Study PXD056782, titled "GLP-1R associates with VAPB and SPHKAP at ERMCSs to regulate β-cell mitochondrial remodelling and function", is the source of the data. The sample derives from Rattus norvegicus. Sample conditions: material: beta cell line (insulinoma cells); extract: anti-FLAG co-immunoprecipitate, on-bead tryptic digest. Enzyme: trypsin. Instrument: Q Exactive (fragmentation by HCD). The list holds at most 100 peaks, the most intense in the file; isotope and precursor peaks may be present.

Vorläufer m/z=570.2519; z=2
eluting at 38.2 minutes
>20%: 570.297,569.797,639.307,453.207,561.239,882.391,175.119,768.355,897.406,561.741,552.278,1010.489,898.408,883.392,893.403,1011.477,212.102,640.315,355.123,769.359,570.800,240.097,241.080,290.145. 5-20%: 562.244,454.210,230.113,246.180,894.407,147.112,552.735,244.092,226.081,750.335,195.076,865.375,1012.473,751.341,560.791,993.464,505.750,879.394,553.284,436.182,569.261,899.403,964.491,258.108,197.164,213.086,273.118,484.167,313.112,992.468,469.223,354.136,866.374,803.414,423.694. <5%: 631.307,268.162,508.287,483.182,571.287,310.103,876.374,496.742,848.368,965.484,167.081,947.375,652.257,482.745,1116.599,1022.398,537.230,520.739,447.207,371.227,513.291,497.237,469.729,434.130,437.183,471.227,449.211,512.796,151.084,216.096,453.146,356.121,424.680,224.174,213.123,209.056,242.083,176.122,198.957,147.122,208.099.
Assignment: QENESVYDR
Reliability: 0.99
Close rivals: none close
Modifications: none | Intensity explained: 44% | Source protein: Heterogeneous nuclear ribonucleoprotein U-like 1 (Hnrnpul1, D4A962) | Location: 118-126 | Organism: Rattus norvegicus | Stretches of unproven order: Q1-E2
Identified fragments: 175.119 y_1, 290.145 y_2, 453.207 y_3, 552.278 y_4, 639.307 y_5, 768.355 y_6, 882.391 y_7, 258.108 b_2, 273.118 y_2-NH3, 436.182 y_3-NH3, 750.335 y_6-H2O, 240.097 b_2-H2O, 241.080 b_2-NH3, 354.136 b_3-H2O, 355.123 b_3-NH3, 483.182 b_4-H2O, 484.167 b_4-NH3, 947.375 b_8-H2O, 230.113 a_2, 216.096 internal EN-CO, 226.081 internal EN-H2O, 244.092 internal EN, 176.122 y_1 iso1, 242.083 b_2-NH3 iso1, 437.183 y_3-NH3 iso1, 454.210 y_3 iso1, 553.284 y_4 iso1, 640.315 y_5 iso1, 751.341 y_6-H2O iso1, 769.359 y_6 iso1, 883.392 y_7 iso1